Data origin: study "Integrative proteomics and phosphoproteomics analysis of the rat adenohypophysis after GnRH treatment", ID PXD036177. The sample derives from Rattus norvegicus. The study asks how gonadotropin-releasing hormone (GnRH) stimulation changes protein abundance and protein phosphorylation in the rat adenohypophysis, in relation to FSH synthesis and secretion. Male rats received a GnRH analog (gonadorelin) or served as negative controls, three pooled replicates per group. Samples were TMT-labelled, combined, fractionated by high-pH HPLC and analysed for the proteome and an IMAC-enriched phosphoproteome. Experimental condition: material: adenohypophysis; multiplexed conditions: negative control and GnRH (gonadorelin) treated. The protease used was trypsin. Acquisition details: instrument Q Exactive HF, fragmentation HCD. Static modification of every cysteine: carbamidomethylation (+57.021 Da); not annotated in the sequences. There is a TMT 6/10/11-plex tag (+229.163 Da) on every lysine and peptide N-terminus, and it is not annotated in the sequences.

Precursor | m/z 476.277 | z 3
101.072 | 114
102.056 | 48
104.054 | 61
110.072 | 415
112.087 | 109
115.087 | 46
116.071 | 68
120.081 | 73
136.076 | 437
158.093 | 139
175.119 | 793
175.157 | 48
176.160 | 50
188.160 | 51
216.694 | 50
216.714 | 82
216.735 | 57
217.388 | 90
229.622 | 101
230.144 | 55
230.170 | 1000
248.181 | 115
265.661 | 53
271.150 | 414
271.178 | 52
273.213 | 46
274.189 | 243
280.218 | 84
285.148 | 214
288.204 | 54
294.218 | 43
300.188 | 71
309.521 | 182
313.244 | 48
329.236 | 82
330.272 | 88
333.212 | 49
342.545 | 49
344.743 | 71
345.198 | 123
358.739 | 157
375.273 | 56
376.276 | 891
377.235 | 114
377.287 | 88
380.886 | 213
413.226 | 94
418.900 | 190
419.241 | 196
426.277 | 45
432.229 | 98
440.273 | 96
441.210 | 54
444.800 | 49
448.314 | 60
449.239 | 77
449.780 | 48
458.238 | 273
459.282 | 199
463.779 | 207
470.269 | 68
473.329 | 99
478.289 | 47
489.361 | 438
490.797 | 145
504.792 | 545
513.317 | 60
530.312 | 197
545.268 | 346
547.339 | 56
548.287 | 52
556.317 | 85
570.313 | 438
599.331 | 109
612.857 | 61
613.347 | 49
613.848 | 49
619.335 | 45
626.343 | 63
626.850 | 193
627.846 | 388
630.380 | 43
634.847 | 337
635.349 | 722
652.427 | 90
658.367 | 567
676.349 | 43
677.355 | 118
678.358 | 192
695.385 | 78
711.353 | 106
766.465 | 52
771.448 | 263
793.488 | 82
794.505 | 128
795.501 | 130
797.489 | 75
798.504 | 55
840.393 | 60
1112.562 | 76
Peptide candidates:
1. KEYEMLR - 99%
Calculated monoisotopic mass: 1425.8056 Da
Backbone bonds with an ion: 6 of 6
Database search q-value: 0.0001
Measured neutral mass: 1425.809 Da
Order not shown by the fragments: none
Assigned peaks:
ion	m/z
cleaved tag	230.170
y1	175.119
b4 2+	504.792
b5 2+	570.313
Y immonium	136.076
y3	419.241
b6 2+	626.850
b2 2+	358.739
y1-NH3	158.093
R-NH3 immonium	112.087
y5	711.353
b3 2+	440.273
precursor-H2O 3+	470.269
M immonium	104.054
y6	840.393
y2	288.204
y4	548.287
y2-NH3	271.178
E immonium	102.056
b1 2+	294.218